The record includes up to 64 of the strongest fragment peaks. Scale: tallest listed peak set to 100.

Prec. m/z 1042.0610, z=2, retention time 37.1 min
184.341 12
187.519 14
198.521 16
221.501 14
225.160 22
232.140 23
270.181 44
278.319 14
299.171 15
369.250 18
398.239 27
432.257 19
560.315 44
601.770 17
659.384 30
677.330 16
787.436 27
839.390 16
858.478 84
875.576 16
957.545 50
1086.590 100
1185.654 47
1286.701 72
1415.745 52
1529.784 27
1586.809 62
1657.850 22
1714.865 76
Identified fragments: 1086.590 y10; 858.478 y8; 1714.865 y17; 1286.701 y12; 1586.809 y15; 1415.745 y13; 957.545 y9; 1185.654 y11; 270.181 b3; 560.315 y5; 659.384 y6; 787.436 y7; 398.239 internal VAQV; 1529.784 y14; 232.140 y2; 1657.850 y16; 432.257 y4; 369.250 b4; 299.171 internal VAQ
Rank 1: VAVVGAGNETVEVAQVQTVGR, confident
Mods: none
Matched intensity: 84%
Cleavages seen: 16 of 20
Source protein: Uncharacterized protein (CTHT_0054260, G0SBP0)
Protein positions: 1241-1261
Precursor neutral mass: 2082.107 Da

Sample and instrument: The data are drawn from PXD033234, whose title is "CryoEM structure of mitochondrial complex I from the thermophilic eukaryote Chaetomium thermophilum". Sample origin: Thermochaetoides thermophila. Experimental condition: material: purified mitochondrial complex I. The peptides result from digestion with trypsin. Instrument = Orbitrap Fusion Lumos; fragmentation = HCD.